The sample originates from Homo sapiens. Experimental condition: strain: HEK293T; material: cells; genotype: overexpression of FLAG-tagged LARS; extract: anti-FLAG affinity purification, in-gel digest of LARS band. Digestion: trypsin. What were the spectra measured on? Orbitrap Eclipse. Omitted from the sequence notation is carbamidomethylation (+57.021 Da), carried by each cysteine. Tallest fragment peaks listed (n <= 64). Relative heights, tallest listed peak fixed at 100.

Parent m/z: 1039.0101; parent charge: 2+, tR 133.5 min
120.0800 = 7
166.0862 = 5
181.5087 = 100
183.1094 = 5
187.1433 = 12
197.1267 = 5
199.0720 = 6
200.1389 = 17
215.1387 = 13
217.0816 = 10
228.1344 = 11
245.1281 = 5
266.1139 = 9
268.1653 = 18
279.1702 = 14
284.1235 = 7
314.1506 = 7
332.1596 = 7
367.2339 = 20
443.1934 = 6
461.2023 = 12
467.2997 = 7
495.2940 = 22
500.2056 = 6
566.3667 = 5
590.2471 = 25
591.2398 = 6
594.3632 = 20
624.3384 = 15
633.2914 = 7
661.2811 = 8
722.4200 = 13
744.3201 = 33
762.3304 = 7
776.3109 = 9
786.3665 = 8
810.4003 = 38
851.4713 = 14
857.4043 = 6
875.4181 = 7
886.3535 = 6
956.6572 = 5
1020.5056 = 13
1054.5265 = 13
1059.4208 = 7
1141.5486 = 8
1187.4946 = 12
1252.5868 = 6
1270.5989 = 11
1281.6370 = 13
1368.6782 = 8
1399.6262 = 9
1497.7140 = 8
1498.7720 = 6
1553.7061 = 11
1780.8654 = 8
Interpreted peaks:
ion	m/z
y_1 +F	166.0862
y_2 +L	279.1702
b_2 +NL	228.1344
b_5 +PGL	495.2940
b_6 +V	594.3632
b_7 +Q	722.4200
b_8 +E	851.4713
b_12	1281.6370
b_13 +S	1368.6782
b_14 +E	1497.7140
b_10-NH3	1020.5056
a_2	200.1389
a_5	467.2997
a_6	566.3667
internal GEP-H2O	266.1139
internal LPG	268.1653
internal GEP	284.1235
internal PFS-H2O	314.1506
internal PFS	332.1596
internal PGLV	367.2339
internal EPFS	461.2023
internal PFSEE	590.2471
internal PGLVQE	624.3384
internal PFSEEA	661.2811
imm. F	120.0800
Rank 1: NLPGLVQEGEPFSEEATLF 99%
Molecular formula: C94H141N21O32
Error: +0.2 ppm
Intensity explained: 44%
Bonds covered: 10 of 18
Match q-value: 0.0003
Taxon: Homo sapiens
Peptide ends: one end was not made by the enzyme